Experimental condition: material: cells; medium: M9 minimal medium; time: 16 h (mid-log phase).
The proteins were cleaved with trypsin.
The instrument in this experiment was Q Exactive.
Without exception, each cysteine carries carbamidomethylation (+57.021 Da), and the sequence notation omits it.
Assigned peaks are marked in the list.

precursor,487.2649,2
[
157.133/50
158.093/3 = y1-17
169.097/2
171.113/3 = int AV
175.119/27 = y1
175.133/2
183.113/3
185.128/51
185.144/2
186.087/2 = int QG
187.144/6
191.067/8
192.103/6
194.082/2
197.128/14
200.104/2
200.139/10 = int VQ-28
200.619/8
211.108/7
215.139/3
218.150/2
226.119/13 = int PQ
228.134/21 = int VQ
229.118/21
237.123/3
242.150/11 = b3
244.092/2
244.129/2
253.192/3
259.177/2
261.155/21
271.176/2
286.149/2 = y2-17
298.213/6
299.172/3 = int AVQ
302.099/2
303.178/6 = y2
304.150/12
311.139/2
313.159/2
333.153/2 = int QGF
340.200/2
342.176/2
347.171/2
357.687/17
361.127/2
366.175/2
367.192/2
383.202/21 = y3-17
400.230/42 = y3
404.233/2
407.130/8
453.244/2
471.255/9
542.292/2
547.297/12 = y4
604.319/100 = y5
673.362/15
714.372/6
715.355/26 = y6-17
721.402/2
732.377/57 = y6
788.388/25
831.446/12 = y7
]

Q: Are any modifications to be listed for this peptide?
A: No, there is none to report.

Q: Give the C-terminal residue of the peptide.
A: R (arginine).

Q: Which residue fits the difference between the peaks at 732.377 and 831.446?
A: It works out to 99.069, which fits valine (V) (residue mass 99.068).

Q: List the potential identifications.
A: AAVQGFPQR
Confidence in the match: 99%

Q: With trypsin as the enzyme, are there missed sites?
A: The peptide contains none.

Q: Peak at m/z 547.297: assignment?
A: m/z 547.297 is labelled y4, which refers to the last 4 residues (FPQR), charge 1+.

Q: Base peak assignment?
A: The ion observed at m/z 604.319 is y5. It represents the last 5 residues (GFPQR), charge 1+.

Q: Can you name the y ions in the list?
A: y1, y2, y3, y4, y5, y6 and y7.